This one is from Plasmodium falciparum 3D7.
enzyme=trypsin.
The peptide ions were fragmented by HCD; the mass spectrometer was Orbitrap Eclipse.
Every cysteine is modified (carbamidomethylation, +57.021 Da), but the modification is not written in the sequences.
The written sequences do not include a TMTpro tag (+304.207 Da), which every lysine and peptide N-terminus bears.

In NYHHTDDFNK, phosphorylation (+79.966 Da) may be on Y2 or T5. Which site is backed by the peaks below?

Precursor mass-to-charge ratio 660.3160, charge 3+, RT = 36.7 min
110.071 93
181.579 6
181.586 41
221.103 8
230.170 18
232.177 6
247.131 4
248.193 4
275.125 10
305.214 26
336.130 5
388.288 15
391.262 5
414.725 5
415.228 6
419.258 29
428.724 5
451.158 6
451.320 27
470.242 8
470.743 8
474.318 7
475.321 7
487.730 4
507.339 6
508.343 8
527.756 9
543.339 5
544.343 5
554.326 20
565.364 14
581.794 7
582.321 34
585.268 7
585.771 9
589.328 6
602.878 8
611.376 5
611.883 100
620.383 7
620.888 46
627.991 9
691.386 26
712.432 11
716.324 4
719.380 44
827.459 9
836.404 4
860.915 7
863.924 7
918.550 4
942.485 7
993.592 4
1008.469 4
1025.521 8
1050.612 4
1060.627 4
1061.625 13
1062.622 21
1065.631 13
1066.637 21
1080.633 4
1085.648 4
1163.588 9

So it is T5: NYHHT[Phospho]DDFNK. When tested against b4 2+ at 428.724, b2 at 582.321 and b3 at 719.380, the placement at T5 holds and the placement at Y2 does not.

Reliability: 0.99
Peak annotations: 451.320 is y1 +K | 565.364 is y2 +N | 712.432 is y3 +F | 827.459 is y4 +D | 942.485 is y5 +D | 419.258 is b1 +N | 582.321 is b2 +Y | 719.380 is b3 +H | 428.724 is b4 2+ +H | 1025.521 is y6-H3PO4 | 581.794 is y7-H3PO4 2+ | 470.242 is b5-H3PO4 2+ | 527.756 is b6-H3PO4 2+ | 585.268 is b7-H3PO4 2+ | 391.262 is a1 | 554.326 is a2 | 691.386 is a3 | 247.131 is internal HH-CO | 275.125 is internal HH | 110.071 is imm H | 305.214 is whole tag | 470.743 is b5-H3PO4 2+ M+1 | 585.771 is b7-H3PO4 2+ M+1